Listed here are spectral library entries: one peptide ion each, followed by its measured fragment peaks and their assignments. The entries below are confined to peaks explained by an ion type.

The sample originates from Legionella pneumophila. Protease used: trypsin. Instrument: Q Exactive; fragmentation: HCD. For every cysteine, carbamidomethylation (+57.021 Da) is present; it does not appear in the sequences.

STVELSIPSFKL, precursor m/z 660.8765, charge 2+
102.056/11 imm. E
120.081/24 imm. F
132.102/21 y1+
161.092/10 a2+
171.077/11 b2-H2O+
173.129/6 int. TV-CO
189.087/22 b2+
201.124/14 int. TV
215.139/5 int. EL-CO
229.119/25 int. VE
243.134/6 int. EL
260.197/19 y2+
270.145/40 b3-H2O+
276.171/13 int. FK
288.156/6 b3+
312.156/6 int. TVE-H2O
314.150/10 int. PSF-H2O
330.166/5 int. TVE
332.161/9 int. PSF
342.203/7 int. VEL
399.188/7 b4-H2O+
407.266/7 y3+
417.199/16 b4+
460.256/33 int. PSFK
573.341/8 y5-H2O+
591.351/100 y5+
599.304/9 b6-H2O+
704.435/11 y6+
791.468/27 y7+
904.552/27 y8+
1015.584/6 y9-H2O+
1033.595/26 y9+
1132.664/8 y10+
Reliability: 0.99

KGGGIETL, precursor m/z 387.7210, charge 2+
102.055/16 imm. E
132.102/100 y1+
169.097/5 b2-NH3+
215.139/15 y2-H2O+
233.149/57 y2+
283.139/4 b4-NH3+
285.155/10 int. GGGI
300.166/6 b4+
344.182/5 y3-H2O+
357.176/3 int. GGIE
378.716/9 prec-H2O++
385.255/21 a5+
395.240/4 b5-H2O+
396.224/4 b5-NH3+
413.250/48 b5+
514.298/15 a6+
524.282/15 b6-H2O+
542.293/67 b6+
615.346/11 a7+
625.330/37 b7-H2O+
628.328/4 y7-H2O+
643.340/37 b7+
Reliability: 0.98